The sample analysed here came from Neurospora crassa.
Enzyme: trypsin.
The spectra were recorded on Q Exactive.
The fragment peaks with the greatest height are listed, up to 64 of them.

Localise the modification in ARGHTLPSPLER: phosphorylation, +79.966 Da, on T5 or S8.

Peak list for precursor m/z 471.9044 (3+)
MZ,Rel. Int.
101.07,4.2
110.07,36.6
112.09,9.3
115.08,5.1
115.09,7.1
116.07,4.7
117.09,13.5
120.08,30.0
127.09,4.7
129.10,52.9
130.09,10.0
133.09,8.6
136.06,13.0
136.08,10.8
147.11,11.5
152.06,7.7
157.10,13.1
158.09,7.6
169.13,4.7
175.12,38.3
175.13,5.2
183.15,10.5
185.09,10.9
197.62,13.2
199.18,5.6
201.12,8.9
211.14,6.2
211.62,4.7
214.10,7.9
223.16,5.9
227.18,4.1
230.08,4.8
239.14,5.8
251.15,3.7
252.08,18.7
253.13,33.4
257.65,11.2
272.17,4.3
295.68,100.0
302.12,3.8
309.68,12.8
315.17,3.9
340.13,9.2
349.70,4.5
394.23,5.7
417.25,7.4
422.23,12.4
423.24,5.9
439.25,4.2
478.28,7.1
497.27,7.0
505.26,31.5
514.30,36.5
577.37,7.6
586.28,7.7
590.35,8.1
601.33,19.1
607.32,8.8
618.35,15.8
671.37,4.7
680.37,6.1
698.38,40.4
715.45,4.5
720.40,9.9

The observation of y6++ at 349.70, y5 at 601.33 and y6 at 698.38 is consistent with T5 and inconsistent with S8. Modified at T5: ARGHT(ph)LPSPLER.

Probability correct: 99%
Explained peaks: Imm-H = 110.07 | Imm-R-NH3 = 112.09 | y1-NH3 = 158.09 | y1 = 175.12 | b4++ = 211.62 | b5-H3PO4++ = 253.13 | y4++ = 257.65 | b5++ = 302.12 | b6-H3PO4++ = 309.68 | y6++ = 349.70 | a4 = 394.23 | y3 = 417.25 | b4 = 422.23 | precursor-H3PO4+++ = 439.25 | y4-NH3 = 497.27 | b5-H3PO4 = 505.26 | y4 = 514.30 | y5 = 601.33 | b6-H3PO4 = 618.35 | y6-H2O = 680.37 | y6 = 698.38